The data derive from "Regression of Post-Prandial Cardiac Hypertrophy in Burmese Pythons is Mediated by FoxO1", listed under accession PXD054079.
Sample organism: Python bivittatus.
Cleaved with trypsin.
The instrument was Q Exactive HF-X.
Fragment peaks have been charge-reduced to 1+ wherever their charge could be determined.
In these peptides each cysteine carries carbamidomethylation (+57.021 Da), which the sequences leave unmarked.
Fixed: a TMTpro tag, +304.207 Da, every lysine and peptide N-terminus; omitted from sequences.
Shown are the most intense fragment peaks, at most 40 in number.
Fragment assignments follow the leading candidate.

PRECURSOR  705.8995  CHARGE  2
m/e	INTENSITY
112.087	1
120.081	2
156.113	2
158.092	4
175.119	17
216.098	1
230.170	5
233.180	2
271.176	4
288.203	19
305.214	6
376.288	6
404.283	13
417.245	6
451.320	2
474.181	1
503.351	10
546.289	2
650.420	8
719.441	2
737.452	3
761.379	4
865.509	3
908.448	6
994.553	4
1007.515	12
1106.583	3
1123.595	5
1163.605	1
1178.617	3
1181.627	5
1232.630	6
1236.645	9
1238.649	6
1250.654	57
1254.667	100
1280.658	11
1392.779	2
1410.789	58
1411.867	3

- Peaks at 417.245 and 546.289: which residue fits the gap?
  The observed gap, 129.044, agrees with the residue mass of glutamate (E), 129.043.

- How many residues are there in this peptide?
  Residues: 9.

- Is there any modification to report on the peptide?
  No, there is none to report.

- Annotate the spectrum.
  175.119 = y1, 288.203 = y2, 417.245 = y3, 546.289 = y4, 761.379 = y6, 908.448 = y7, 1007.515 = y8, 404.283 = b1, 503.351 = b2, 650.420 = b3, 737.452 = b4, 865.509 = b5, 994.553 = b6, 1123.595 = b7, 158.092 = y1-NH3, 271.176 = y2-NH3, 719.441 = b4-H2O, 376.288 = a1, 1410.789 = precursor, 474.181 = internal SQEE, 112.087 = imm. R-NH3, 120.081 = imm. F, 305.214 = tag ion

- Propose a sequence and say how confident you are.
  #1 VVFSQEELR	confident